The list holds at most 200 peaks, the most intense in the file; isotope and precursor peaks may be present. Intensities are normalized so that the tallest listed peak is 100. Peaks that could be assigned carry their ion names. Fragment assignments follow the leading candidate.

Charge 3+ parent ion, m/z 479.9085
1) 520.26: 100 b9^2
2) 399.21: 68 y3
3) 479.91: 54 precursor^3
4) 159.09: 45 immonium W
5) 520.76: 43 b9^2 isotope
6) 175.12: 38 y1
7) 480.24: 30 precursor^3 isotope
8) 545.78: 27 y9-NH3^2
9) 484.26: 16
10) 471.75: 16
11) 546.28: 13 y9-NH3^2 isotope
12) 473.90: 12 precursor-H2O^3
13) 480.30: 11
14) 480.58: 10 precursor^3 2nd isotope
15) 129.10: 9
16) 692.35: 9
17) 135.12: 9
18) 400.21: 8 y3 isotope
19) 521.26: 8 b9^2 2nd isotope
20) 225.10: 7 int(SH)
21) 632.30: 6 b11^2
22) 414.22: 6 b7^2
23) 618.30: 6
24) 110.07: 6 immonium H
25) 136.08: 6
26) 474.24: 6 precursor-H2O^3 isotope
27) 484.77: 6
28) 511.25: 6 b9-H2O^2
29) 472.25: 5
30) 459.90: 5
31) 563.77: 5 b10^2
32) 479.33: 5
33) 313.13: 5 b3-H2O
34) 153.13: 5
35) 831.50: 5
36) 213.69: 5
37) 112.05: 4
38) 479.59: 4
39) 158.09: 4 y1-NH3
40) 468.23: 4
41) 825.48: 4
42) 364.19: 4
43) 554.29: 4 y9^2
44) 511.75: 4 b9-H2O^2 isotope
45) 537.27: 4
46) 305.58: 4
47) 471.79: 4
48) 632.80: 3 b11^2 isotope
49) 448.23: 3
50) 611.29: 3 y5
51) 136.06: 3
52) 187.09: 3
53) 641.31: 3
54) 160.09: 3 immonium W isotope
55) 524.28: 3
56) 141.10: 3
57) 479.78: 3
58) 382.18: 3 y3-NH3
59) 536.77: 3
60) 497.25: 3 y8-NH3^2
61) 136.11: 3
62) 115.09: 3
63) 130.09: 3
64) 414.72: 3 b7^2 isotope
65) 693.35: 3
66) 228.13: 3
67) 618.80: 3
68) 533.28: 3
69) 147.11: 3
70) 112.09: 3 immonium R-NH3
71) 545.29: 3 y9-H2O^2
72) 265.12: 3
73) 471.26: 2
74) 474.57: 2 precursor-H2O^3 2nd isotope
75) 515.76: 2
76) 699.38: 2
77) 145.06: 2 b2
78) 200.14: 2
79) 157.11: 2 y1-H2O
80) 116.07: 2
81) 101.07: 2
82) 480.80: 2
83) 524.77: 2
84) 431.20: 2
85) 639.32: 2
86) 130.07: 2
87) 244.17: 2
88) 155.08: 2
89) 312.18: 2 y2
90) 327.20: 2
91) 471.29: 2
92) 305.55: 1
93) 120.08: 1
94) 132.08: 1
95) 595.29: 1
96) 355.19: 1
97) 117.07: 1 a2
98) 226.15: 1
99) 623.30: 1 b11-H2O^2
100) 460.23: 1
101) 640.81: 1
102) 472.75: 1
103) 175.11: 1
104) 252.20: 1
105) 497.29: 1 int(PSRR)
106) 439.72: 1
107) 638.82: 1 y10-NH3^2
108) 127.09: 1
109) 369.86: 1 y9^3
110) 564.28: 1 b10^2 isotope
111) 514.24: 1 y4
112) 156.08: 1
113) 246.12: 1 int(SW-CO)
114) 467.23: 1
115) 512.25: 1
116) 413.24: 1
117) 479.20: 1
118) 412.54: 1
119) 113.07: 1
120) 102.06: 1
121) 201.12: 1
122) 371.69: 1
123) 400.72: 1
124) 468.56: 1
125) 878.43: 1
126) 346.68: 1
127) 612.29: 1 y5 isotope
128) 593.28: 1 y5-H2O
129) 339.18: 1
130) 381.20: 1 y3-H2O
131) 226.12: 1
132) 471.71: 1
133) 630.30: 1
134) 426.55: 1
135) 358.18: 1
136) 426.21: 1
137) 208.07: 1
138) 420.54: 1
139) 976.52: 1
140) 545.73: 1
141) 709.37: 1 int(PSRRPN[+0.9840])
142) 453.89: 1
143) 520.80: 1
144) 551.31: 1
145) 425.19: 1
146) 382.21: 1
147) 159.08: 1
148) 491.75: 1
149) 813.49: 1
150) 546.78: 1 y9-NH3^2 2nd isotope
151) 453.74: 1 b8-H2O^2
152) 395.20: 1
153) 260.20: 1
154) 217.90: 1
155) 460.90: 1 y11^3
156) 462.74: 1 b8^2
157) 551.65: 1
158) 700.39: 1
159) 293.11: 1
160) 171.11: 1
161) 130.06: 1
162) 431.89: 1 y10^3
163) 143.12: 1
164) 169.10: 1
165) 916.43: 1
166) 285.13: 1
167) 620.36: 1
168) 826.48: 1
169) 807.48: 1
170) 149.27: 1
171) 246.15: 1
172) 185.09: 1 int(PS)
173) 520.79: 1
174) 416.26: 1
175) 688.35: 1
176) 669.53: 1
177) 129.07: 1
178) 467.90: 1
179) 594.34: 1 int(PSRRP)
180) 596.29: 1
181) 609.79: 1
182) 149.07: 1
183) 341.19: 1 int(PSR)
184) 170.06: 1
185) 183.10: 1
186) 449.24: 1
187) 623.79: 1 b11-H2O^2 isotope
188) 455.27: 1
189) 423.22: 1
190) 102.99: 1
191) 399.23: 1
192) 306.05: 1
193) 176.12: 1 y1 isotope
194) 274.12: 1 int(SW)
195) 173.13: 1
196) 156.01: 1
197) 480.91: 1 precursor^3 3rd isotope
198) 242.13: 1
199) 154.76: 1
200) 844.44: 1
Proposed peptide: GSWPSRRPN[+0.9840]SHR - secure, 99%
Mods: deamidation on N9; Monoisotopic mass: 1436.7021 Da; Precursor mass error: +1.1 ppm; Matched intensity: 65%; Source protein: Matrix extracellular phosphoglycoprotein (Mepe, Q8K4L6); Residues: 406-417; Order not fixed by the main ion series: P4-R7

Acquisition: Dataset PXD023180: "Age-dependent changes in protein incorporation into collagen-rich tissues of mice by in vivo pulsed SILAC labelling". This sample is of Mus musculus origin. Sample conditions: treatment: pulsed SILAC heavy lysine diet. Proteolytic enzyme: trypsin. Method used for fragmentation: HCD.